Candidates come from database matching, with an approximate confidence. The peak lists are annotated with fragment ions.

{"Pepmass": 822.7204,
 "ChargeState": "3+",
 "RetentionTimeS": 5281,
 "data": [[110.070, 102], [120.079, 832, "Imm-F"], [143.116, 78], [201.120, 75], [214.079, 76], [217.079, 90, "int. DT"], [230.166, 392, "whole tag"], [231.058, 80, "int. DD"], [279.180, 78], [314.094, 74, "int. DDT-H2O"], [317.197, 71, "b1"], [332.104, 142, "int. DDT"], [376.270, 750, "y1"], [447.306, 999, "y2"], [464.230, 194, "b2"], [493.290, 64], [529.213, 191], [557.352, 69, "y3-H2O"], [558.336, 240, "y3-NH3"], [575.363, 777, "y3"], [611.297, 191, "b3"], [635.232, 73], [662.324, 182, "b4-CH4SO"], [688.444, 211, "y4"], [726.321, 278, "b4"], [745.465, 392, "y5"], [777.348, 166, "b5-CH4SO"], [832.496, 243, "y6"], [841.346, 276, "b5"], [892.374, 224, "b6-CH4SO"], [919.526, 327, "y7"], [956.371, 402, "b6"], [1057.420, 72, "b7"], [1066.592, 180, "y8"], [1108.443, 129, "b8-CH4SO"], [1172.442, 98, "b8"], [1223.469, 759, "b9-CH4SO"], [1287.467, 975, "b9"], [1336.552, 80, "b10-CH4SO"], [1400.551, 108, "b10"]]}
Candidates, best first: {"[+229.1629]-SM[+15.9949]FDDDTDDIFSSGLQAK[+229.1629]": "confident, 99%"}
Modifications: a TMT 6/10/11-plex tag on the N-terminus, oxidation on M2 and a TMT 6/10/11-plex tag on K18
Mass error: -11.3 ppm
Protein: WASH complex subunit 2 (Washc2, Q6PGL7)
Residues: 1282-1299
Species: Mus musculus
Neutral mass: 2465.139 Da
Stretches of unproven order: none

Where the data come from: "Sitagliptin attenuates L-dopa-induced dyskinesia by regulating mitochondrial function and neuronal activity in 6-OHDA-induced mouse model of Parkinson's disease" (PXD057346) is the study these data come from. This sample is of Mus musculus origin. Sample conditions: run type: fraction series; material: striatum; mixed conditions: vehicle + L-dopa and sitagliptin + L-dopa; fraction: fraction 09. Digestion: trypsin. The mass spectrometer used was Orbitrap Exploris 240, with HCD as the fragmentation method.